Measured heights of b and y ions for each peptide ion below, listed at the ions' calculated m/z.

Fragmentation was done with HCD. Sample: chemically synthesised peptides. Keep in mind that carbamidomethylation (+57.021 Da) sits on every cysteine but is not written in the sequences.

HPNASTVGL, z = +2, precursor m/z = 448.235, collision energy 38
132.102 = 999 [y1], 189.123 = 895 [y2], 235.119 = 822 [b2], 288.192 = 28 [y3], 349.162 = 86 [b3], 420.199 = 114 [b4], 507.231 = 80 [b5], 608.279 = 250 [b6], 661.352 = 150 [y7], 707.347 = 22 [b7]
764.369 = 32 [b8]

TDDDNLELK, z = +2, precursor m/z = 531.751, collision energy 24
147.113 = 203 [y1], 217.082 = 694 [b2], 260.197 = 227 [y2], 332.109 = 119 [b3], 389.239 = 122 [y3], 423.714 = 19 [y7^2+], 447.136 = 23 [b4], 481.227 = 132 [y8^2+], 502.324 = 88 [y4], 561.179 = 19 [b5]
731.393 = 184 [y6], 846.420 = 999 [y7], 961.447 = 296 [y8]

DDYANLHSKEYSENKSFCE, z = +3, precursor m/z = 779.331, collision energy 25
148.060 = 912 [y1], 231.061 = 658 [b2], 308.091 = 967 [y2], 394.124 = 529 [b3], 415.177 = 141 [b7^2+], 455.159 = 224 [y3], 457.190 = 174 [y7^2+], 465.162 = 330 [b4], 522.741 = 165 [b9^2+], 587.262 = 582 [b10^2+]
668.794 = 572 [b11^2+], 670.286 = 243 [y5], 710.806 = 249 [y11^2+], 712.310 = 150 [b12^2+], 754.322 = 628 [y12^2+], 776.831 = 211 [b13^2+], 784.329 = 561 [y6], 822.852 = 631 [y13^2+], 829.348 = 294 [b7], 879.394 = 525 [y14^2+]
897.900 = 202 [b15^2+], 913.372 = 285 [y7], 936.415 = 999 [y15^2+], 971.934 = 884 [y16^2+], 1000.404 = 595 [y8], 1014.950 = 299 [b17^2+], 1053.465 = 475 [y17^2+], 1094.966 = 219 [b18^2+], 1163.467 = 246 [y9]

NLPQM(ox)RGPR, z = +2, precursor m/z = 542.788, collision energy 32
175.119 = 456 [y1], 228.134 = 617 [b2], 272.172 = 232 [y2], 329.193 = 398 [y3], 429.224 = 999 [y7^2+], 485.766 = 271 [y8^2+], 857.441 = 379 [y7], 910.456 = 98 [b8]

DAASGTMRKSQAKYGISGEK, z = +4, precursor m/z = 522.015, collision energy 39
147.113 = 999 [y1], 187.071 = 716 [b2], 258.108 = 71 [b3], 276.155 = 91 [y2], 333.177 = 136 [y3], 420.209 = 272 [y4], 441.240 = 54 [y8^2+], 580.974 = 175 [y16^3+], 590.314 = 324 [y6], 609.984 = 352 [y17^3+]
633.663 = 245 [y18^3+], 648.351 = 132 [y12^2+], 726.402 = 71 [y13^2+], 753.378 = 477 [y7], 842.446 = 88 [y15^2+], 870.957 = 92 [y16^2+], 881.473 = 71 [y8], 914.473 = 80 [y17^2+]

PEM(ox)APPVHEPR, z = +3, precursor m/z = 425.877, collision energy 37
175.119 = 545 [y1], 227.103 = 191 [b2], 269.640 = 271 [y4^2+], 272.172 = 999 [y2], 367.701 = 137 [y6^2+], 374.138 = 147 [b3], 416.227 = 344 [y7^2+], 445.175 = 452 [b4], 538.273 = 539 [y4], 542.228 = 121 [b5]
637.342 = 160 [y5], 734.394 = 489 [y6], 831.447 = 217 [y7]

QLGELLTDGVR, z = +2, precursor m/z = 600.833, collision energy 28
175.119 = 86 [y1], 242.150 = 263 [b2], 274.187 = 8 [y2], 299.171 = 39 [b3], 330.687 = 6 [y6^2+], 331.209 = 297 [y3], 387.229 = 31 [y7^2+], 428.214 = 74 [b4], 446.236 = 148 [y4], 451.751 = 6 [y8^2+]
480.261 = 7 [y9^2+], 536.803 = 10 [y10^2+], 541.298 = 39 [b5], 547.283 = 829 [y5], 654.382 = 22 [b6], 660.367 = 812 [y6], 755.430 = 10 [b7], 773.452 = 711 [y7], 902.494 = 110 [y8], 959.516 = 999 [y9]
1072.600 = 87 [y10]

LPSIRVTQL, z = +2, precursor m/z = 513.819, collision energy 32
132.102 = 109 [y1], 211.144 = 121 [b2], 260.160 = 43 [y2], 298.176 = 31 [b3], 361.208 = 28 [y3], 384.242 = 11 [b7^2+], 408.751 = 4 [y7^2+], 448.272 = 75 [b8^2+], 457.277 = 986 [y8^2+], 460.277 = 7 [y4]
567.361 = 38 [b5], 616.378 = 100 [y5], 666.430 = 26 [b6], 729.462 = 157 [y6], 767.477 = 75 [b7], 816.494 = 999 [y7], 895.536 = 93 [b8], 913.547 = 678 [y8]

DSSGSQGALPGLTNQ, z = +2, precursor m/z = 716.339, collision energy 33
147.076 = 999 [y1], 203.066 = 45 [b2], 261.119 = 314 [y2], 347.120 = 29 [b4], 362.167 = 156 [y3], 434.152 = 31 [b5], 475.251 = 33 [y4], 532.273 = 21 [y5], 562.210 = 41 [b6], 619.232 = 34 [b7]
629.325 = 947 [y6], 690.269 = 160 [b8], 742.409 = 125 [y7], 803.353 = 104 [b9], 957.427 = 43 [b11], 1070.511 = 19 [b12]

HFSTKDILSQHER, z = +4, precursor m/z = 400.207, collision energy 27
175.119 = 329 [y1], 221.114 = 150 [y3^2+], 257.137 = 279 [y6^3+], 285.135 = 727 [b2], 304.162 = 339 [y2], 328.659 = 151 [y5^2+], 358.672 = 320 [b6^2+], 372.167 = 142 [b3], 385.201 = 820 [y6^2+], 415.214 = 160 [b7^2+]
441.220 = 677 [y3], 441.743 = 218 [y7^2+], 473.214 = 155 [b4], 487.588 = 102 [y12^3+], 499.257 = 687 [y8^2+], 569.279 = 122 [y4], 601.309 = 96 [b5], 656.311 = 999 [y5], 769.395 = 533 [y6]

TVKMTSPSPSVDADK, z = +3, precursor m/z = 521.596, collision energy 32
147.113 = 156 [y1], 201.123 = 171 [b2], 262.140 = 55 [y2], 324.673 = 28 [b6^2+], 333.177 = 119 [y3], 366.182 = 923 [y7^2+], 373.199 = 59 [b7^2+], 409.698 = 22 [y8^2+], 416.715 = 51 [b8^2+], 448.204 = 208 [y4]
458.225 = 110 [y9^2+], 460.259 = 63 [b4], 547.272 = 149 [y5], 634.304 = 320 [y6], 648.339 = 396 [b6], 681.832 = 65 [y13^2+], 731.357 = 999 [y7], 731.366 = 999 [y14^2+], 818.389 = 136 [y8], 832.423 = 70 [b8]
915.442 = 55 [y9]